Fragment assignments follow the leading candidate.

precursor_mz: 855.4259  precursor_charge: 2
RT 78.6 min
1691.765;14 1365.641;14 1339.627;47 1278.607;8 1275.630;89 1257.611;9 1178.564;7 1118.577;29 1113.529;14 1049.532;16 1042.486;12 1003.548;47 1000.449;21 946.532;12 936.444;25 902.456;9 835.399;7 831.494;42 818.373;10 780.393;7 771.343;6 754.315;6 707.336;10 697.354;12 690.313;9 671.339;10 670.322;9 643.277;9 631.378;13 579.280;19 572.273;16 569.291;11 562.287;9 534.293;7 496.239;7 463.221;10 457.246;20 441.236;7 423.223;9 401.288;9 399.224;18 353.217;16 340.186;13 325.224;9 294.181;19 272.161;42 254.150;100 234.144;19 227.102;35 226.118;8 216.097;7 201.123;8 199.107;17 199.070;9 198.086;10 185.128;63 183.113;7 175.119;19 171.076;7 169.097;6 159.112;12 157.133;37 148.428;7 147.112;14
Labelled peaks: y1 = 147.112; y2 = 234.144; y4 = 496.239; y5 = 643.277; y6 = 771.343; y8 = 1000.449; y9 = 1113.529; y11 = 1339.627; y11++ = 670.322; b2 = 185.128; b3 = 272.161; y5-CH4SO = 579.280; y6-CH4SO = 707.336; y6-NH3 = 754.315; y7-CH4SO = 835.399; y8-CH4SO = 936.444; y9-CH4SO = 1049.532; y10-CH4SO = 1178.564; y11-CH4SO = 1275.630; b3-H2O = 254.150; b4-H2O = 353.217; a2 = 157.133; PEL internal = 340.186; PELT internal = 441.236; PELTQ internal = 569.291; PELTQQ internal = 697.354
Possible identities:
#1 ALSVPELTQQM(ox)FDSK	firm, 99%
Modified residues: oxidation on M11; Molecular formula: C74H120N18O26S; Calculated mass: 1708.8342 Da; Error: +1.8 ppm; Explained intensity: 54%; Bonds covered: 10 of 14; Protein match: Tubulin beta chain (g.25578, A0A1B6G3H2); Measured neutral mass: 1708.837 Da; Order not shown by the fragments: A1-L2, P5-E6, T8-Q9, F12-D13

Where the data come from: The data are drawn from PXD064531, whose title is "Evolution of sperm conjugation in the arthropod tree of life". Recorded for this sample: organism: Cuerna striata; material: spermatostyles (pooled from several males); extract: SDS-PAGE gel slice, in-gel tryptic digest; fraction: gel slice 3. The protease used was trypsin. The instrument in this experiment was Orbitrap Fusion Lumos.